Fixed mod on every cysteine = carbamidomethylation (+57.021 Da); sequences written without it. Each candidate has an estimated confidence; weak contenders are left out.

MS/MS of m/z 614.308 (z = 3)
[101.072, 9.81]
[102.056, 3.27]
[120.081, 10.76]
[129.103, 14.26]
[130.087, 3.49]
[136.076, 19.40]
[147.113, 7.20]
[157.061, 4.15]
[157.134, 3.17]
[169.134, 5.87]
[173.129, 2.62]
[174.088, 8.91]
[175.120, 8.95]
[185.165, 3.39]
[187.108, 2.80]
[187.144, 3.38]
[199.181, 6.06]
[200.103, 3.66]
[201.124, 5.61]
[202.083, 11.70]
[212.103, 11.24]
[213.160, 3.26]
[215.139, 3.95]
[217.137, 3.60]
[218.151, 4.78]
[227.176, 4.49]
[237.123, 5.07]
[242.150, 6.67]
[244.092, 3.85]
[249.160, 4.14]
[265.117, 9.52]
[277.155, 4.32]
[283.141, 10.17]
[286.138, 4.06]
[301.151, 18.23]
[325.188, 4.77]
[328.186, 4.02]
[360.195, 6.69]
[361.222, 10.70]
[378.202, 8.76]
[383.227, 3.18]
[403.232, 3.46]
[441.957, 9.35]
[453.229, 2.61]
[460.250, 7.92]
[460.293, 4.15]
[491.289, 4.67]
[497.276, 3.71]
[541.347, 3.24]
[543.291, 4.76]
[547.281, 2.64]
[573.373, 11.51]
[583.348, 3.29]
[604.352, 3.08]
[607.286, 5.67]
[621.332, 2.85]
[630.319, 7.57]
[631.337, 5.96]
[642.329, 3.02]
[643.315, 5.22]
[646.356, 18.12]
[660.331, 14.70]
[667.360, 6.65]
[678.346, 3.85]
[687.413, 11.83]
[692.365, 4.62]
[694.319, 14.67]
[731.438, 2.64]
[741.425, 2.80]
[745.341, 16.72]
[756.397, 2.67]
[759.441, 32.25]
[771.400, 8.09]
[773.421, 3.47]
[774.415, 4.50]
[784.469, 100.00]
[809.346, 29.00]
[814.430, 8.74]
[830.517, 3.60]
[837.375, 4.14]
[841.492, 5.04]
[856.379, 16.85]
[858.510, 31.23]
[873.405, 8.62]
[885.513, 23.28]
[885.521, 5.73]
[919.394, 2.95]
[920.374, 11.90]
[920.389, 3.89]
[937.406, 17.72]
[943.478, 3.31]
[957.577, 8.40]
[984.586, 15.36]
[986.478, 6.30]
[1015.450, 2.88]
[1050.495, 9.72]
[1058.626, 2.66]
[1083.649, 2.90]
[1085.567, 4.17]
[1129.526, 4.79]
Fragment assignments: imm. Q at 101.072, y1-18 at 129.103, y1-17 at 130.087, imm. Y at 136.076, y1 at 147.113, a2 at 174.088, y2-17 at 201.124, b2 at 202.083, y2 at 218.151, b3-18 at 283.141, b3 at 301.151, int(LTY-18) at 360.195, int(LTY) at 378.202, y4 at 403.232, y5 at 460.250, int(LTYL) at 491.289, b5-18 at 497.276, y6-64 at 543.291, y15^3 at 547.281, y6 at 607.286, y7-64 at 630.319, b6-18 at 660.331, b6 at 678.346, y7 at 694.319, b7-18 at 773.421, y8 at 809.346, y9-64 at 873.405, y9-18 at 919.394, y9-17 at 920.374, y9 at 937.406, y10 at 1050.495
Peptide call: NSVLTYLLQDSM[Oxidation]GGQAK
Confidence in the match: 99%
Other contenders: none
PTMs: oxidation on M12 | Calculated monoisotopic mass: 1839.9037 Da | Bond coverage: 12 of 16 | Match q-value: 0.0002 | Neutral mass: 1839.902 Da

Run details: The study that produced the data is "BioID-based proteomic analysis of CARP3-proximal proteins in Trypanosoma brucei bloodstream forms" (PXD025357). Source species: Trypanosoma brucei. Conditions of this sample: material: cells; time: bloodstream form. The sample was digested using trypsin. The spectra were recorded on Q Exactive. Fragments with a clear isotope pattern were recalculated as singly charged ions.